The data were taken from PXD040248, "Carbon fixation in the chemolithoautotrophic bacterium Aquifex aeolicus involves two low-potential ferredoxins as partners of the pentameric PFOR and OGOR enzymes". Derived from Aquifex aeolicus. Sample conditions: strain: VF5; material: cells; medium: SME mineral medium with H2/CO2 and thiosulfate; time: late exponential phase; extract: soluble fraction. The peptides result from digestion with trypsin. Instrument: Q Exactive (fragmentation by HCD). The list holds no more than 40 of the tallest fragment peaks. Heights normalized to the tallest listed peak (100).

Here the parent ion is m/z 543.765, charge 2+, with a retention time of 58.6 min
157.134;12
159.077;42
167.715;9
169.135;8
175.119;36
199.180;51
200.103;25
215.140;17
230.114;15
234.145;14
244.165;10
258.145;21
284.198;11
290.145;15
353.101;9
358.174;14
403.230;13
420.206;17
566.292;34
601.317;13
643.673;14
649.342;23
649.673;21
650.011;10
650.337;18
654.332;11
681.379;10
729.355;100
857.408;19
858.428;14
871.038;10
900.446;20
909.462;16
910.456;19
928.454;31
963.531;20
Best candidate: SAAQYYLDR, probability 99%
Modifications: none | Elemental formula: C48H71N13O16 | Source protein: Uncharacterized protein aq_1088 (aq_1088, O67178) | Protein positions: 557-565 | Stretches of unproven order: S1-A2
Fragment assignments: b2 = 159.077 | y1 = 175.119 | internal AQ = 200.103 | b3 = 230.114 | y2 = 290.145 | b4 = 358.174 | y3 = 403.230 | y6-H2O²⁺ = 420.206 | y4 = 566.292 | y5 = 729.355 | y6 = 857.408 | y7 = 928.454